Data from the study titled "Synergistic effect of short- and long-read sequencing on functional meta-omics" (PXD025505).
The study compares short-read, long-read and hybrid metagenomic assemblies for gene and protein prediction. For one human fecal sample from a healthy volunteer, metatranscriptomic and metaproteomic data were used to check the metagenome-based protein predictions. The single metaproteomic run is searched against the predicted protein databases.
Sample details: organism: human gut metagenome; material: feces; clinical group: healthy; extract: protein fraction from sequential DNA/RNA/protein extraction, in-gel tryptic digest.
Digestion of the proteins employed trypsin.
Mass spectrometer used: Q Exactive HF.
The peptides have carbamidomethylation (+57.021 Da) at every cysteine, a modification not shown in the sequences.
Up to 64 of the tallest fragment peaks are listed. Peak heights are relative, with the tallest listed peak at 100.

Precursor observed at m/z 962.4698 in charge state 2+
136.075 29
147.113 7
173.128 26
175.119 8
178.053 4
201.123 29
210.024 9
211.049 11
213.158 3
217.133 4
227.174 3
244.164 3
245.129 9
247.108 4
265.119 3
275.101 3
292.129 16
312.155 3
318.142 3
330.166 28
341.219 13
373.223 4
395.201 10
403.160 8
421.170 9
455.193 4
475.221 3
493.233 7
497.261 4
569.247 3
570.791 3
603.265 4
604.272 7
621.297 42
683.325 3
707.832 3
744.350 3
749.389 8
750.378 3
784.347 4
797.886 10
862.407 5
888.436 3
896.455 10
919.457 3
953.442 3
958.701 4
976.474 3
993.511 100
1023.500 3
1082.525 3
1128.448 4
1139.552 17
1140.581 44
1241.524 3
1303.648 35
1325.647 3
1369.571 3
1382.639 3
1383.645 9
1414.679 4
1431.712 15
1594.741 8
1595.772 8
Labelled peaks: [(175.119, "y_1 +R"), (395.201, "y_3 +GY"), (749.389, "y_6 +KPE"), (896.455, "y_7 +F"), (993.511, "y_8 +P"), (497.261, "y_8^2+"), (1140.581, "y_9 +F"), (570.791, "y_9^2+"), (1431.712, "y_11 +QY"), (1594.741, "y_12 +Y"), (797.886, "y_12^2+"), (862.407, "y_13^2+ +E"), (201.123, "b_2 +SL"), (330.166, "b_3 +E"), (493.233, "b_4 +Y"), (621.297, "b_5 +Q"), (784.347, "b_6 +Y"), (1303.648, "b_10"), (976.474, "y_8-NH3"), (1414.679, "y_11-NH3"), (707.832, "y_11-NH3^2+"), (312.155, "b_3-H2O"), (475.221, "b_4-H2O"), (604.272, "b_5-NH3"), (1383.645, "b_11-NH3"), (173.128, "a_2"), (217.133, "int. FP-CO"), (245.129, "int. FP"), (292.129, "int. YQ"), (373.223, "int. PFK"), (403.160, "int. EYQ-H2O"), (421.170, "int. EYQ"), (455.193, "int. YQY"), (136.075, "imm(Y)")]
Putative peptide: SLEYQYFPFKPEGYR (0.99)
Modified residues: none
Formula: C93H126N20O25
Precursor error: +2.5 ppm
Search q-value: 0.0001
Precursor neutral mass: 1922.925 Da
Residues whose order the peaks leave open: S1-L2, P11-E12, G13-Y14